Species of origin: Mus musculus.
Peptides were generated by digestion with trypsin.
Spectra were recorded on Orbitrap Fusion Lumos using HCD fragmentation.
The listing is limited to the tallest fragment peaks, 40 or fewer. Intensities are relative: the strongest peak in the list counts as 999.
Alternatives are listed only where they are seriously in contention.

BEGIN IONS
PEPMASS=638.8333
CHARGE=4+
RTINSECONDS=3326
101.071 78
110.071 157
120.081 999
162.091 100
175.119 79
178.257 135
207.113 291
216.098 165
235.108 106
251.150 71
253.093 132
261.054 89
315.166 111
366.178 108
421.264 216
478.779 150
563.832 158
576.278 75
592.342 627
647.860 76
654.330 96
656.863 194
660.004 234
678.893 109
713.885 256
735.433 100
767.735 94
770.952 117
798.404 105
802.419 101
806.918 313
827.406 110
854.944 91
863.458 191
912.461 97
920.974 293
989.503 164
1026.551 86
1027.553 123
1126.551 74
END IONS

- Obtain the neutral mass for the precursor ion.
  The m/z less the proton mass (1.00728), all multiplied by 4, is 2551.304 Da.

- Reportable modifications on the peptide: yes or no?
  Yes, the peptide has a TMTpro tag on K17.

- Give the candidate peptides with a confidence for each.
  FSQVLHDIGENEGGIDK[+304.2071]FSR
Reliability: 0.99

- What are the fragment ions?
  * 101.071 = imm(Q)
* 110.071 = imm(H)
* 120.081 = imm(F)
* 175.119 = y1
* 207.113 = a2
* 216.098 = int SQ
* 235.108 = b2
* 251.150 = int LH
* 253.093 = int HD
* 315.166 = int SQV
* 366.178 = int LHD
* 421.264 = y4++
* 478.779 = y5++
* 563.832 = y7++
* 592.342 = y8++
* 647.860 = y9-H2O++
* 656.863 = y9++
* 660.004 = y15+++
* 713.885 = y10++
* 798.404 = y12-NH3++
* 802.419 = y19+++
* 806.918 = y12++
* 827.406 = b7
* 854.944 = y13-NH3++
* 863.458 = y13++
* 912.461 = y14-NH3++
* 920.974 = y14++
* 989.503 = y15++
* 1126.551 = b10

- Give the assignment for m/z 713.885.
  The peak at m/z 713.885 belongs to y10++, i.e. the last 10 residues (NEGGIDKFSR), charge 2+.

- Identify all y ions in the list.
  y1, y4, y5, y7, y8, y9, y10, y12, y13, y14, y15 and y19.